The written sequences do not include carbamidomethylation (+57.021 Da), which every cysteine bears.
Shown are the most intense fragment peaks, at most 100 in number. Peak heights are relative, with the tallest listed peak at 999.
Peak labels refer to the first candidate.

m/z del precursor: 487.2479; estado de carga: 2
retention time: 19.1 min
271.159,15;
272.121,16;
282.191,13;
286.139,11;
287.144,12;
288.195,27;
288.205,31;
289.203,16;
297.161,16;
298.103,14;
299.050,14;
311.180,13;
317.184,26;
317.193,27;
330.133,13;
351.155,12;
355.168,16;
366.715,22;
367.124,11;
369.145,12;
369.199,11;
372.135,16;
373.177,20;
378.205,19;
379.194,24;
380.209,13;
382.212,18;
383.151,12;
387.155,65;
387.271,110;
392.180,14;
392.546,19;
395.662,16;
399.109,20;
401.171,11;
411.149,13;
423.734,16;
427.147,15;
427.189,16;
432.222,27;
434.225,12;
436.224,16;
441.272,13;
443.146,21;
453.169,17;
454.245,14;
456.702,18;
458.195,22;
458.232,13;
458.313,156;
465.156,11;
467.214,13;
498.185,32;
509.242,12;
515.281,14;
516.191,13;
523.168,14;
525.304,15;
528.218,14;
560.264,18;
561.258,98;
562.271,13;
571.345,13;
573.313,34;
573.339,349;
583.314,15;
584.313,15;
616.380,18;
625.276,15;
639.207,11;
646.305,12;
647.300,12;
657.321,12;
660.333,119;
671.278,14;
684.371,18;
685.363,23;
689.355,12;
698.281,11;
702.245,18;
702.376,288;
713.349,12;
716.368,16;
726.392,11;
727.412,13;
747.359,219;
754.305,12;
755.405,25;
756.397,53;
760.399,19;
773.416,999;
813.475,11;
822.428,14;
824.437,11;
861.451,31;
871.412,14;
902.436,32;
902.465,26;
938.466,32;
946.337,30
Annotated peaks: 272.121 b3, 286.139 internal-DAV, 288.205 y2, 330.133 internal-EAE, 378.205 y7-H2O^2, 383.151 b4-H2O, 387.155 internal-AEDA, 387.271 y3, 401.171 b4, 458.313 y4, 498.185 b5-H2O, 516.191 b5, 573.339 y5, 684.371 y6-H2O, 685.363 y6-NH3, 702.376 y6, 755.405 y7-H2O, 756.397 y7-NH3, 773.416 y7, 902.465 y8
What it could be: {"AEAEDAVLR": "99%"}
Modified residues: none; Precursor mass error: -6.5 ppm; Bonds covered: 7 of 8; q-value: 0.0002; Species: Caulobacter vibrioides; Residues the ladder does not order: L8-R9

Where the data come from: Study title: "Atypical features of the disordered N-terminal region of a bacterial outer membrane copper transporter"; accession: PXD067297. Material from Caulobacter vibrioides NA1000 was analysed. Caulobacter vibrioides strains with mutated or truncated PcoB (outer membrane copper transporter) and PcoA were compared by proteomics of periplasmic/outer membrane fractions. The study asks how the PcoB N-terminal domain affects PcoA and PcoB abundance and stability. The sample: strain: NA1000; medium: PYE. Proteolysis was carried out with trypsin. Mass spectrometer used: timsTOF Pro.